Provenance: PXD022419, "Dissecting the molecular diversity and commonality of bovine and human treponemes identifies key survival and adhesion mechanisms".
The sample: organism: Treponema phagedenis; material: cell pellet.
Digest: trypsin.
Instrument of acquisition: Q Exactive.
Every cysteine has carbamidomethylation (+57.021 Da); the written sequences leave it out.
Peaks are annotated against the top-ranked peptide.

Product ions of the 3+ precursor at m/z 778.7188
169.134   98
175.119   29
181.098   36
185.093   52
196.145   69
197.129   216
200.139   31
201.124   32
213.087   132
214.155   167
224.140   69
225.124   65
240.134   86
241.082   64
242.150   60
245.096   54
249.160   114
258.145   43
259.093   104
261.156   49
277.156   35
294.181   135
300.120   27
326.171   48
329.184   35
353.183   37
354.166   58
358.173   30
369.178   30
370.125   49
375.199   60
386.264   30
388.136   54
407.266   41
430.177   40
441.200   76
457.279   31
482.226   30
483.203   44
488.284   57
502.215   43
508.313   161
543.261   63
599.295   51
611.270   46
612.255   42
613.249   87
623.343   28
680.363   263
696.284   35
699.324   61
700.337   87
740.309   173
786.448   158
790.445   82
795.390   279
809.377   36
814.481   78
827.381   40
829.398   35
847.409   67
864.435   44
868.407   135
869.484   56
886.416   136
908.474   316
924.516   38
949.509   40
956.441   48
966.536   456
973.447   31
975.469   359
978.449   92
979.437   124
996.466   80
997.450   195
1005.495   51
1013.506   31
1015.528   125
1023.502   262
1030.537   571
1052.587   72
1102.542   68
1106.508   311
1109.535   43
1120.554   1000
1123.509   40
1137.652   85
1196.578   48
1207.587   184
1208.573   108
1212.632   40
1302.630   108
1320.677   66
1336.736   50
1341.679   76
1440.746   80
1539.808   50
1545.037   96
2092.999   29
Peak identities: y10 (1120.554) | y8 (908.474) | y7 (795.390) | y6 (680.363) | y9 (1023.502) | b8-NH3 (997.450) | y11 (1207.587) | b6-H2O (740.309) | a2 (214.155) | y4 (508.313) | b7 (886.416) | b7-H2O (868.407) | y2 (294.181) | internal-PD (213.087) | internal-EE (259.093) | internal-PDLDGD (613.249) | internal-EK-H2O (240.134) | b8-H2O (996.466) | internal-PDLD (441.200) | b2-H2O (224.140) | y10-H2O (1102.542) | b15-H2O++ (847.409) | y12 (1320.677) | b2-NH3 (225.124) | internal-EE-H2O (241.082) | b2 (242.150) | b3-NH3 (354.166) | internal-EEE (388.136) | internal-SP (185.093) | y9-H2O (1005.495) | internal-EEE-H2O (370.125) | internal-PDL (326.171) | b10-H2O (1196.578) | b5-H2O (611.270) | internal-EK (258.145) | b5-NH3 (612.255) | y3 (407.266) | b3-H2O (353.183) | y2-NH3 (277.156) | internal-QLS (329.184) | internal-LS (201.124) | internal-KQLS (457.279) | b4-H2O (482.226) | y18 (2092.999) | y5 (623.343) | internal-SPD (300.120)
Possible sequences:
#1 QLEEEEKQLSPDLDGDTLFK (99%)
Molecular formula: C101H160N24O39; Backbone bonds with an ion: 13 of 19; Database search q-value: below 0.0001; Observed mass: 2333.135 Da
Probably co-isolated: DNGCEFAVVESSSHGLSPLTAR (3+, m/z 778.36): y1 (175.119) | y8 (814.481) | y12 (1212.632) | y13 (1341.679) | y14 (1440.746) | y15 (1539.808)